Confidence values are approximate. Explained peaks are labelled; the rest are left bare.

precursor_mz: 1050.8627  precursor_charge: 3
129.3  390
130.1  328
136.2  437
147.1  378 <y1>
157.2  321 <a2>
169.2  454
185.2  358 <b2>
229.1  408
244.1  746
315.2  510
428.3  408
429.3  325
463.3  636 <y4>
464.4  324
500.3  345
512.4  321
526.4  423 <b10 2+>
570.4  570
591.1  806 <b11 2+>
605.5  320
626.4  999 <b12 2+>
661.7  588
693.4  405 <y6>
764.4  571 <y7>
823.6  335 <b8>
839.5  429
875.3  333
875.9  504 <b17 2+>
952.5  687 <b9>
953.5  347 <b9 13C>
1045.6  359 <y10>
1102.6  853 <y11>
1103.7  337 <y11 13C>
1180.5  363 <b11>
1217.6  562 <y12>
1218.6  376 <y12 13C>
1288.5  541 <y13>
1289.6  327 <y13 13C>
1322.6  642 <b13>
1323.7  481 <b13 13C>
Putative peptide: IAGRPEQAEVEAAIDQAIAN(+0.98)GPALAMVNSDK
Estimated confidence: 95%
Formula: C133H220N38O48S
Theoretical neutral mass: 3149.5663 Da
Error: -0.0 ppm
Explained intensity: 62%
Bond coverage: 16 of 30
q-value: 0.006
Protein: Isocitrate dehydrogenase [NADP] (NU08_2401, A0A444VY19)
Protein positions: 304-334
Precursor neutral mass: 3149.566 Da

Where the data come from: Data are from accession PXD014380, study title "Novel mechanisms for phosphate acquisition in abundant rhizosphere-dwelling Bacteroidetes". Origin (species): Flavobacterium sp. 316. The sample: strain: DSM2064 (UW101); treatment: phosphate replete; dose: 1.4 mM KH2PO4; medium: Minimal A medium with glucose. The proteins were cleaved with trypsin. Recorded on Orbitrap Fusion ETD. Fragment m/z values are accurate only to about 0.5.